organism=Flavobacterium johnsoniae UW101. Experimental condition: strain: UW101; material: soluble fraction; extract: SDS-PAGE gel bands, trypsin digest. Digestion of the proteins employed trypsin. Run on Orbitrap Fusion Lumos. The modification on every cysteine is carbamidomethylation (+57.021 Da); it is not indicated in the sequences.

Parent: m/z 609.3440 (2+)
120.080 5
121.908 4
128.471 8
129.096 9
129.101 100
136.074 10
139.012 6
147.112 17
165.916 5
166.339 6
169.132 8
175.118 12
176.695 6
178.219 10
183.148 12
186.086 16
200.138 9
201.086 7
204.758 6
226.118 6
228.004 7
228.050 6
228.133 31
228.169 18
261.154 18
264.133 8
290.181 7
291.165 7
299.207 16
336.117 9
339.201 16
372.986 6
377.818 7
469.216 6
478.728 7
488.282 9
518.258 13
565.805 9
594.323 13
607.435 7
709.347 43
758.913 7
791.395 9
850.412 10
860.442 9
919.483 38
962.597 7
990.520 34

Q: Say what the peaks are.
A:
m/z 147.112: y1 +K
m/z 261.154: y2 +N
m/z 594.323: y5 +GYI
m/z 709.347: y6 +N(+0.98)
m/z 919.483: y8 +PI
m/z 990.520: y9 +A
m/z 228.169: b2 +VK
m/z 299.207: b3 +A
m/z 129.101: y1-H2O
m/z 336.117: internal N(+0.98)GY
m/z 136.074: imm(Y)

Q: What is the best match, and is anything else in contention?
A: {"VKAPIN(+0.98)GYINK": "98%"}

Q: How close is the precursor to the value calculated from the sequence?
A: The calculated m/z is 609.3481, so the error is -6.7 ppm.

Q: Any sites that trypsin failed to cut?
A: Number missed: 1, directly after K2.

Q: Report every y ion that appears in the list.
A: y1, y2, y5, y6, y8 and y9.

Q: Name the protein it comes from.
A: Efflux transporter, RND family, MFP subunit (Fjoh_1267, A5FKH6), residues 167 to 177.